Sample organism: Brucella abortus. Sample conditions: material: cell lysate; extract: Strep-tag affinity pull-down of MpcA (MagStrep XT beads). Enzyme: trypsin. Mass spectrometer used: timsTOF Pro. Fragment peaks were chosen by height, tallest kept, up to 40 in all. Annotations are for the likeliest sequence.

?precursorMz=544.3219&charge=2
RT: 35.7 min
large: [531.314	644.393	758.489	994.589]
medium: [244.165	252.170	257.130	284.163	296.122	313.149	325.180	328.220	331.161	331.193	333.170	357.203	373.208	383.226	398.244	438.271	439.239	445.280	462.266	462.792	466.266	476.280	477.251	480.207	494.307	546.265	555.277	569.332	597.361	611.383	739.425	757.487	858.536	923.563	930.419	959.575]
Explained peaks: 644.393 y(6); 531.314 y(5); 757.487 y(7); 244.165 y(2); 959.575 y(9); 858.536 y(8); 313.149 b(4)-H2O; 331.193 y(3); 331.161 b(4); 328.220 int. TLL; 739.425 b(8)-H2O
Possible sequences:
1. GATTLLSLSPK	99%
Modified residues: none
Precursor mass error: +0.7 ppm
Share of listed intensity explained: 44%
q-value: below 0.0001
Source protein: Type I restriction modification DNA specificity domain-containing protein (BruAb2_0392, Q578W3)
Neutral mass: 1086.629 Da
Residues the ladder does not order: G1-A2, S7-L8, P10-K11